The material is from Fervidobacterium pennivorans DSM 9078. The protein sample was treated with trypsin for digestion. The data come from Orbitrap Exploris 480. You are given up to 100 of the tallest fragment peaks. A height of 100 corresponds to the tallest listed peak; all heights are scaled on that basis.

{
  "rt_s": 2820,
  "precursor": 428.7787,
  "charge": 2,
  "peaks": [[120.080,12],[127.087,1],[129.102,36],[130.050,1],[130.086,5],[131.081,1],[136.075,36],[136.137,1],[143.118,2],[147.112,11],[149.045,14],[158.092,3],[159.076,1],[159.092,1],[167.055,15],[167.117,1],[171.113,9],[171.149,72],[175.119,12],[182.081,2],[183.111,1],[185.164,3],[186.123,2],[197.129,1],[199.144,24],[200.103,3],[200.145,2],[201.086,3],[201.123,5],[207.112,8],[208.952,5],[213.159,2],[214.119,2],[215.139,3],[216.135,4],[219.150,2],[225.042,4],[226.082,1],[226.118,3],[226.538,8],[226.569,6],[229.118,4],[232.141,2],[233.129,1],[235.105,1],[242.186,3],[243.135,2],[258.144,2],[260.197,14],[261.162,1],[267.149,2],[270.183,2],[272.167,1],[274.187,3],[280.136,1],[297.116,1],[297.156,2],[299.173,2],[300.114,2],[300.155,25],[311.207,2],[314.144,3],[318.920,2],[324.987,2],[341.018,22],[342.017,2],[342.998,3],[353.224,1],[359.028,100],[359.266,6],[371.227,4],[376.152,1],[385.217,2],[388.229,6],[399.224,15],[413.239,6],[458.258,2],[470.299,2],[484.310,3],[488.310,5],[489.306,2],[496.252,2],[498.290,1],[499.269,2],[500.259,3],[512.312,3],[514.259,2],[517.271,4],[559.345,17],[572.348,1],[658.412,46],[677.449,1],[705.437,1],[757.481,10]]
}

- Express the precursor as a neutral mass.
  855.543 Da = 2 × (m/z − 1.00728).

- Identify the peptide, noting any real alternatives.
  VVVAEVLK [very high]

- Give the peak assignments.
  147.112 y_1 | 260.197 y_2 | 359.266 y_3 | 488.310 y_4 | 559.345 y_5 | 658.412 y_6 | 757.481 y_7 | 199.144 b_2 | 498.290 b_5 | 129.102 y_1-H2O | 130.086 y_1-NH3 | 242.186 y_2-H2O | 470.299 y_4-H2O | 171.149 a_2 | 270.183 internal VVA | 300.155 internal VAE | 399.224 internal VVAE | 413.239 internal AEVL | 200.145 b_2 isotope

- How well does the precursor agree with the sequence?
  The computed m/z is 428.7788; the error is therefore -0.1 ppm.

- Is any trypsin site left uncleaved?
  No missed cleavages.